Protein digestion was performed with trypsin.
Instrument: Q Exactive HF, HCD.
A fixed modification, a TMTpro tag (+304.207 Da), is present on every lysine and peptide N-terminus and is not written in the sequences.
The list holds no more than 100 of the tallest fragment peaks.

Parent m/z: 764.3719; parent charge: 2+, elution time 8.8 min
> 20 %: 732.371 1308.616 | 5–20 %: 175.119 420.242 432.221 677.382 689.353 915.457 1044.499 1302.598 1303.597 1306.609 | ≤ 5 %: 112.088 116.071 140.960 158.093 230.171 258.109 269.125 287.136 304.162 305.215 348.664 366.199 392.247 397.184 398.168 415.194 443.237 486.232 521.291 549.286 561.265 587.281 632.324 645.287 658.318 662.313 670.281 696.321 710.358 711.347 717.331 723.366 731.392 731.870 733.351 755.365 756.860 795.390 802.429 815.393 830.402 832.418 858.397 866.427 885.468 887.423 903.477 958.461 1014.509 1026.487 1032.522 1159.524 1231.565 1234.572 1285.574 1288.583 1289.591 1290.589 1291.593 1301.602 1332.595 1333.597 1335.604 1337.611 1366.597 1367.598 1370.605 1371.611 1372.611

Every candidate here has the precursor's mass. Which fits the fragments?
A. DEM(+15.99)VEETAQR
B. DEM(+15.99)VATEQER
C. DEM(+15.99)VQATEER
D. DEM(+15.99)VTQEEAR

B; DEM(+15.99)VATEQER. For the b and y ions, the match counts are 7 for A, 12 for B, 8 for C and 7 for D.

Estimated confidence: 99%
Fragment annotation:
imm R-NH3 112.088
y1-NH3 158.093
y1 175.119
y2-NH3 287.136
y2 304.162
whole tag 305.215
a1 392.247
y3-NH3 415.194
b1 420.242
y3 432.221
a2 521.291
b2 549.286
y4 561.265
b3-CH4SO 632.324
y5-NH3 645.287
y5 662.313
b3 696.321
b4-CH4SO 731.392
parent-CH4SO²⁺ 732.371
y6 733.351
parent-H2O²⁺ 755.365
b4 795.390
b5-CH4SO 802.429
y7-NH3 815.393
y7 832.418
b5 866.427
b6-CH4SO 903.477
y8-CH4SO 915.457
b7-CH4SO 1032.522
y9-CH4SO 1044.499
b9-H2O 1335.604